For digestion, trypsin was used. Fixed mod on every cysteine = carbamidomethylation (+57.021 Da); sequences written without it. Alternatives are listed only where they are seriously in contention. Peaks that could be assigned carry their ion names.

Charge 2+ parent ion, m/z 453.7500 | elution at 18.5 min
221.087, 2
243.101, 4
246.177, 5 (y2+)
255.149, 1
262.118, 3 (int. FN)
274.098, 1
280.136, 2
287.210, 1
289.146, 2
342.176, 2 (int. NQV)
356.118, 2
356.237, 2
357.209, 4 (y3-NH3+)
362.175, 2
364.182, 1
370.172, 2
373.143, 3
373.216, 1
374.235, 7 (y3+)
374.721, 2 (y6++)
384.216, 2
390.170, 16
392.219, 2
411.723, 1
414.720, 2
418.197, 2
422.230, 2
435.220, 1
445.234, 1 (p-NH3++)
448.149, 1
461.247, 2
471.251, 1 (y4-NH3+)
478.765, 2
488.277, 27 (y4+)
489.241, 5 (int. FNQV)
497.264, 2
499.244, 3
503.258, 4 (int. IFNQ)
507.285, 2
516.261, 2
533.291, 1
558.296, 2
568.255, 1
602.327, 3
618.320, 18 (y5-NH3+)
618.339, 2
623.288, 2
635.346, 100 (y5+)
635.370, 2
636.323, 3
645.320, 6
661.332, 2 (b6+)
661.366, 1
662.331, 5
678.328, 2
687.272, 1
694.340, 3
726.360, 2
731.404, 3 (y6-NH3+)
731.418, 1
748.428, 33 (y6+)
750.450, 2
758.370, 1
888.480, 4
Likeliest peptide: GTIFNQVK, confident
Mods: none
Molecular formula: C41H67N11O12
Precursor error: -12.8 ppm
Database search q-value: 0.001
Residues whose order the peaks leave open: G1-T2, V7-K8